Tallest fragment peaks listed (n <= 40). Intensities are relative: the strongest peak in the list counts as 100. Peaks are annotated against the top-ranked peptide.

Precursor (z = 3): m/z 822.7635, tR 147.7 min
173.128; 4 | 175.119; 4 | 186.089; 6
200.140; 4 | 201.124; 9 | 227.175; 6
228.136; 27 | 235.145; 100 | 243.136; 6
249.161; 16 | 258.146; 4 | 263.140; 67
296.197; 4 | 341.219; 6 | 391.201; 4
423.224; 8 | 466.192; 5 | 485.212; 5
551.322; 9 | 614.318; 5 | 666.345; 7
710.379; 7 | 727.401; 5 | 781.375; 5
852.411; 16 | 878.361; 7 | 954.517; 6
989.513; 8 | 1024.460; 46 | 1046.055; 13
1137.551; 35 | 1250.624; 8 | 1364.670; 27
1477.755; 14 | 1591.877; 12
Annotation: 423.224 is y3, 551.322 is y4, 666.345 is y5, 781.375 is y6, 852.411 is y7, 1024.460 is y9, 1137.551 is y10, 1250.624 is y11, 1364.670 is y12, 1477.755 is y13, 263.140 is b2, 258.146 is y2-H2O, 235.145 is a2, 173.128 is int. SL-CO, 186.089 is int. NA, 200.140 is int. LN-CO, 201.124 is int. SL, 227.175 is int. LL, 228.136 is int. LN, 341.219 is int. LLN, 391.201 is int. YLN
Likeliest peptide: VYLNADSLLLNLLGDADDKFEK
How sure: confident
Modified residues: none; Formula: C111H176N26O37; Error: -0.1 ppm; Explained intensity: 80%; Bonds covered: 11 of 21; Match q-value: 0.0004; From protein: Prohibitin (CTEN210_08787, A0AAD3CW75); Residues: 285-306

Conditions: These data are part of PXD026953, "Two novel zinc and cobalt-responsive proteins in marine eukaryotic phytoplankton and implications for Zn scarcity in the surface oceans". Log-phase biomass pooled from duplicate cultures; SDS/HEPES lysis, DTT/iodoacetamide, magnetic bead (SP3-like) cleanup, overnight trypsin digestion; reverse-phase LC-MS/MS on a Q Exactive, technical triplicate injections, spectral counting. Conditions of this sample: organism: Thalassiosira pseudonana; strain: CCMP1335; material: whole cells; treatment: cobalt added (no zinc); time: log phase; medium: EDTA-buffered trace metal seawater medium. The digesting enzyme was trypsin. The instrument used was Q Exactive.